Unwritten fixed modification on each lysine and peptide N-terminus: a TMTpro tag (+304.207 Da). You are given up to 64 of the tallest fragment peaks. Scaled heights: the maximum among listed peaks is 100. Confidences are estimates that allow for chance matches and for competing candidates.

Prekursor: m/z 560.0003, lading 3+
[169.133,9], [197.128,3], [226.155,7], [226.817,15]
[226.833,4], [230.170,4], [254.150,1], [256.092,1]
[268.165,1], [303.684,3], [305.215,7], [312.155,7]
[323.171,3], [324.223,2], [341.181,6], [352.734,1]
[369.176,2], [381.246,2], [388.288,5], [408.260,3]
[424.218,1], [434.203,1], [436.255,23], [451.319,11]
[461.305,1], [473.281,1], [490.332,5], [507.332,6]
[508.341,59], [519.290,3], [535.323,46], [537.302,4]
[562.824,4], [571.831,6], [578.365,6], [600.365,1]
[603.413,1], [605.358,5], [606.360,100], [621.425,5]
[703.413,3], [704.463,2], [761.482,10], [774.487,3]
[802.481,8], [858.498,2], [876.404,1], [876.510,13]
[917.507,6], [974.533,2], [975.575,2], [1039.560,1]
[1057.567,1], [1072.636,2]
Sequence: MVAPVDGT(-h2o)IGK (prob. 90%)
Molecular formula: C63[13C]14H130N14[15N]4O20S; Calculated mass: 1676.9781 Da; Precursor mass error: +0.6 ppm; Intensity explained: 82%; Bond coverage: 10 of 10; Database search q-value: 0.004; Measured neutral mass: 1676.979 Da
Peak identities: 451.319: y1 +K; 508.341: y2 +G; 621.425: y3 +I; 704.463: y4 +T(-h2o); 352.734: y4(2+); 761.482: y5 +G; 381.246: y5(2+); 876.510: y6 +D; 975.575: y7 +V; 1072.636: y8 +P; 436.255: b1 +M; 535.323: b2 +V; 606.360: b3 +A; 703.413: b4 +P; 802.481: b5 +V; 917.507: b6 +D; 974.533: b7 +G; 1057.567: b8 +T(-h2o); 490.332: y2-H2O; 603.413: y3-H2O; 858.498: y6-H2O; 1039.560: b8-H2O; 408.260: a1; 507.332: a2; 578.365: a3; 774.487: a5; 169.133: int(PV-CO); 197.128: int(PV); 254.150: int(GT(-h2o)I); 256.092: int(DGT(-h2o)); 268.165: int(VAP); 312.155: int(PVD); 369.176: int(PVDG); 305.215: whole tag

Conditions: The protease used was trypsin. The data come from Orbitrap Fusion Lumos.